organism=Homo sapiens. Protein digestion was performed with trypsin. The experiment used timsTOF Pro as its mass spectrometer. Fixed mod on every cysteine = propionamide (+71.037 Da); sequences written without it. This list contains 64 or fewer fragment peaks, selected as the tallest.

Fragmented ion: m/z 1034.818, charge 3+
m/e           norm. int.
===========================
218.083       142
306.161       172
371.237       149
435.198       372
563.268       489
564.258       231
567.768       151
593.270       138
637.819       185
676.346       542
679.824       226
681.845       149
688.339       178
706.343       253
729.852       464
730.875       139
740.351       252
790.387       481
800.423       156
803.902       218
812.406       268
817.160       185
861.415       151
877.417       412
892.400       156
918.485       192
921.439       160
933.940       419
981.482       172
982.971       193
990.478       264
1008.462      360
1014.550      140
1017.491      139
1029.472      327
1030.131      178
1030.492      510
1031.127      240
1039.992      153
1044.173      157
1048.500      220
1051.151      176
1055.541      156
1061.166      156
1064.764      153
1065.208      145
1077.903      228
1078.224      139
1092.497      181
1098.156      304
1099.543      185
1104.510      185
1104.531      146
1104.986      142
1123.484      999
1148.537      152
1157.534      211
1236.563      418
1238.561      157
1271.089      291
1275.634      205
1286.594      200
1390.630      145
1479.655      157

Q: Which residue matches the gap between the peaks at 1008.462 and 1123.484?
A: Gap: 115.022 | Match: aspartate (D) | Residue mass: 115.027

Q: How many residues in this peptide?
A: Number of residues: 26.

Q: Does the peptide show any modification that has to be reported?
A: Nope.

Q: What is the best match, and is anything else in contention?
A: LKEAQNTCAMLTTFNEIDMSNIQEMR
Confidence in the match: 0.99
Runners-up: -

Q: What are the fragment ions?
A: {"y2": 306.16, "y3": 435.20, "y4": 563.27, "b11(2+)": 637.82, "y5": 676.35, "b12-NH3(2+)": 679.82, "b12(2+)": 688.34, "b13-H2O(2+)": 729.85, "y6": 790.39, "b14(2+)": 812.41, "y7": 877.42, "b16(2+)": 933.94, "b17-H2O(2+)": 981.48, "b17(2+)": 990.48, "y8": 1008.46, "b9": 1030.49, "b19-H2O(2+)": 1104.51, "b19-NH3(2+)": 1104.99, "y9": 1123.48, "b20-NH3(2+)": 1148.54, "y10": 1236.56, "b24-NH3(2+)": 1390.63, "y12": 1479.66}

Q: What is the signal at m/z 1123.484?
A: m/z 1123.484, ion y9, the last 9 residues (DMSNIQEMR), charge 1+.

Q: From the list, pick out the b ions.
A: b9, b11, b12, b14, b16 and b17.

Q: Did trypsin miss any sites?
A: The missed-cleavage count is 1, with no cut after K2.